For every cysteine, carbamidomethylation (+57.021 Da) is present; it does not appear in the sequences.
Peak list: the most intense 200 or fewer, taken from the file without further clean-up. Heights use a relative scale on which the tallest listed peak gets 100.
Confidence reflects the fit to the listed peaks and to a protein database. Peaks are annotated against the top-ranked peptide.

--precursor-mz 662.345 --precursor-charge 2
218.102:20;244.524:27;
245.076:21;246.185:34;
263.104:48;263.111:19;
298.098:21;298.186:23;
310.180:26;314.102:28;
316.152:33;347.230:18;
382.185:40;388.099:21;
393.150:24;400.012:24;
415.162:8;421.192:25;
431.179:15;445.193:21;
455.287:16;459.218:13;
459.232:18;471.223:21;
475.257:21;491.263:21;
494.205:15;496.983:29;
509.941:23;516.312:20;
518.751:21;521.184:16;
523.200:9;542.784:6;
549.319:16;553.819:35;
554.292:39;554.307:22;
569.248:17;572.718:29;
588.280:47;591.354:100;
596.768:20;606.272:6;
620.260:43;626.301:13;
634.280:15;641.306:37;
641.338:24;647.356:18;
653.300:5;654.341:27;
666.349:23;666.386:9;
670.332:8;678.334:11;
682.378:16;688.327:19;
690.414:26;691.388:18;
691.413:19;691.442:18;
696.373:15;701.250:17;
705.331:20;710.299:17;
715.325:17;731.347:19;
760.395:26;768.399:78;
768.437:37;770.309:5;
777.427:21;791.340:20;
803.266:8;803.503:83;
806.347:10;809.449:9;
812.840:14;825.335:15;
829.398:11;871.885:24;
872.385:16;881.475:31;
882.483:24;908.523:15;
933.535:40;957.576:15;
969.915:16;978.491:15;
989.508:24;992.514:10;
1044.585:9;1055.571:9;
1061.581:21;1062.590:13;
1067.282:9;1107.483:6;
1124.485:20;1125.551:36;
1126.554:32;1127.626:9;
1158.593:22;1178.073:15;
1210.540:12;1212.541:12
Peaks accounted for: 246.185 (y2), 263.104 (b2), 347.230 (y3), 521.184 (b4), 591.354 (y5), 634.280 (b5), 690.414 (y6), 691.413 (y6 isotope), 715.325 (b6-H2O), 803.503 (y7), 1044.585 (y9-NH3), 1061.581 (y9), 1062.590 (y9 isotope), 1158.593 (y10-H2O)
Proposed peptide: FDEEIVPFTVK 0.99
Modifications: none
Formula: C63H94N12O19
Calculated mass: 1322.6758 Da
Explained intensity: 19%
Neutral mass: 1322.675 Da
Residues the ladder does not order: F1-D2, P7-F8, V10-K11
Likely co-fragmented peptide: LSDDDLDNLFR/2 at m/z 661.81, with 316.152 (b3), 431.179 (b4), 549.319 (y4), 777.427 (y6)

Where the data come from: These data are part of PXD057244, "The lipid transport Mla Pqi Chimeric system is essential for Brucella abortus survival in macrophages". organism=Brucella abortus. Sample conditions: material: cell lysate; extract: Strep-tag affinity pull-down of MpcA (MagStrep XT beads). Digestion protease: trypsin. The experiment used timsTOF Pro as its mass spectrometer.